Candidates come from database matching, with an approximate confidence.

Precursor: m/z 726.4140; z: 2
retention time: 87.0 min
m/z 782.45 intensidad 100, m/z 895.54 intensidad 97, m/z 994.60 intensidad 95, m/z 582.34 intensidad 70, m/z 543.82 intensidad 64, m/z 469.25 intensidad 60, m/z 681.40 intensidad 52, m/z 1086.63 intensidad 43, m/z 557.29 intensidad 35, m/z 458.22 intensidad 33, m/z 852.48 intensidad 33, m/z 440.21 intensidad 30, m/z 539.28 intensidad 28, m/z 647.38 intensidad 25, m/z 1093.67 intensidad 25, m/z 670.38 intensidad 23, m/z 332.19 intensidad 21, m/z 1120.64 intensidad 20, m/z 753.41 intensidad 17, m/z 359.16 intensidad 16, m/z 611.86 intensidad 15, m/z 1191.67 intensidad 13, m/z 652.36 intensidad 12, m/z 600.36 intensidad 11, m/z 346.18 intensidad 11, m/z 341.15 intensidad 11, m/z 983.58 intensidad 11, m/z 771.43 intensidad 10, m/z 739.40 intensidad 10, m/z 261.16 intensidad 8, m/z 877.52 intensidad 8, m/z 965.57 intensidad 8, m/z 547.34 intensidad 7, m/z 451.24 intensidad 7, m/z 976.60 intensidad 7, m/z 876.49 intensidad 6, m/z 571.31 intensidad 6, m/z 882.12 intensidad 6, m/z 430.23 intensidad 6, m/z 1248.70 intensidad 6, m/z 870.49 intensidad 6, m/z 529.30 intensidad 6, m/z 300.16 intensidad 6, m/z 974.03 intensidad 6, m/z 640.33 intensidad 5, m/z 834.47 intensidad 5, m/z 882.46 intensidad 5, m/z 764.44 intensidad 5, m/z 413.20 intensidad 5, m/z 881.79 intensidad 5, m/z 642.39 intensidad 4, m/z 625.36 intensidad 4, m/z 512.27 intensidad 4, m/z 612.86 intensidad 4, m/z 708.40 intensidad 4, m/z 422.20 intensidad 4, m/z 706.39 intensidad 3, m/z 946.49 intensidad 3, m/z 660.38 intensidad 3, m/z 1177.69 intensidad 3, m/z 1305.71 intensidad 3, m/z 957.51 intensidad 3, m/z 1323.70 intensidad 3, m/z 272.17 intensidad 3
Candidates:
1. SAAEVVLTVLHAGGK (confident, 99%)
Molecular formula: C64H110N18O20
Theoretical neutral mass: 1450.8144 Da
Precursor error: -0.6 ppm
Intensity explained: 80%
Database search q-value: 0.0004
Order not fixed by the main ion series: S1-A2
Interpreted peaks:
261.16,y3
300.16,internal AEV
332.19,y4
341.15,b4-H2O
359.16,b4
430.23,a5
440.21,b5-H2O
458.22,b5
469.25,y5
529.30,a6
539.28,b6-H2O
547.34,y11++
557.29,b6
582.34,y6
611.86,y12++
647.38,y13++
652.36,b7-H2O
670.38,b7
681.40,y7
753.41,b8-H2O
764.44,y8-H2O
771.43,b8
782.45,y8
852.48,b9-H2O
870.49,b9
877.52,y9-H2O
895.54,y9
965.57,b10-H2O
976.60,y10-H2O
983.58,b10
994.60,y10
1093.67,y11
1120.64,b11
1191.67,b12
1248.70,b13
1305.71,b14

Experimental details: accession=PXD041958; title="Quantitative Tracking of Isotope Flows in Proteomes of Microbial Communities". Sample details: organism: acid mine drainage microbial community; material: biofilm; time: time point 0; setting: laboratory bioreactor, 40 °C, aerobic. The proteins were cleaved with trypsin. MS2 spectra: CID, acquired on LTQ Orbitrap Velos.